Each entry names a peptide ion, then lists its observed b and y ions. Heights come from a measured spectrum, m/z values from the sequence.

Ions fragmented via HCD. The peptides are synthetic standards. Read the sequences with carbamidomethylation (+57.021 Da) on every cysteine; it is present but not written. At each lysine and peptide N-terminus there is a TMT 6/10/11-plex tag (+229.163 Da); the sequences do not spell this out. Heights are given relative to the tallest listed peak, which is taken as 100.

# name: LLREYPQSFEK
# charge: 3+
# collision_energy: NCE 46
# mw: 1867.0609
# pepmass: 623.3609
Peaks
343.254 <100> b1
376.276 <94> y1
456.338 <71> b2
505.318 <62> y2
739.419 <56> y4
306.723 <52> b3^2+
652.387 <36> y3
253.163 <33> y2^2+
371.245 <30> b4^2+
964.530 <24> y6
565.332 <21> b7^2+
501.303 <18> b6^2+
452.776 <14> b5^2+
612.439 <14> b3
741.482 <14> b4
608.848 <12> b8^2+
867.477 <9> y5
904.545 <8> b5
1001.598 <5> b6
746.904 <3> b10^2+
1127.593 <3> y7
1129.657 <3> b7
1216.689 <3> b8
1256.636 <3> y8
482.769 <2> y6^2+
763.414 <2> y10^2+
1492.800 <2> b10

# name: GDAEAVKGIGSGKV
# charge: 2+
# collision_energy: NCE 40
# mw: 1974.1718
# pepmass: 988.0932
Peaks
402.219 <100> b2
673.335 <100> b5
602.298 <92> b4
846.525 <74> y7
676.419 <69> y5
772.404 <55> b6
1129.662 <37> b7
1203.782 <36> y8
532.366 <34> y3
1186.683 <33> b8
787.488 <32> y12^2+
473.256 <27> b3
1299.767 <22> b9
687.448 <21> y10^2+
475.344 <18> y2
619.398 <18> y4
602.395 <16> y8^2+
789.503 <13> y6
929.554 <13> b13^2+
1373.888 <13> y10
1573.968 <13> y12
593.845 <12> b8^2+
287.192 <11> b1
565.335 <11> b7^2+
1302.851 <11> y9
1356.789 <10> b10
651.929 <8> y9^2+
650.387 <6> b9^2+
1443.821 <6> b11
1500.842 <6> b12
678.898 <4> b10^2+